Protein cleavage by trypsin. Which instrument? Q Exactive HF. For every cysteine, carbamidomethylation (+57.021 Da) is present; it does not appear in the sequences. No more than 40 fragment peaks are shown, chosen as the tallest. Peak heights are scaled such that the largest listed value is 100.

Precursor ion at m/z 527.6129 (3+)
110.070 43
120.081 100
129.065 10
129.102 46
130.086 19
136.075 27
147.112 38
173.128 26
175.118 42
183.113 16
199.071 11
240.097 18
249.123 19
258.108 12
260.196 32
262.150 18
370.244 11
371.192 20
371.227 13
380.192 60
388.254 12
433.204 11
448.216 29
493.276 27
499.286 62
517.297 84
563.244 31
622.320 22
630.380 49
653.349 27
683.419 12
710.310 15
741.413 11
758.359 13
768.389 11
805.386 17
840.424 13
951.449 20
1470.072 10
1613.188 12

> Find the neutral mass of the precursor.
Using (m/z − 1.00728) × 3, the mass is 1579.817 Da.

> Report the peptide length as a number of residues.
It has 13 residues.

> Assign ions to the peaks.
147.112 y1
260.196 y2
388.254 y3
517.297 y4
630.380 y5
380.192 b3
493.276 b4
622.320 b5
951.449 b8
129.102 y1-H2O
130.086 y1-NH3
370.244 y3-H2O
371.227 y3-NH3
499.286 y4-H2O
741.413 y6-NH3
805.386 b7-H2O
240.097 internal EQ-H2O
258.108 internal EQ
371.192 internal QIE
110.070 immonium H

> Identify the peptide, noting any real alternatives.
1. IEHLESNQIEQLK [very strong]

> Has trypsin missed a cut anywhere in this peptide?
None were missed.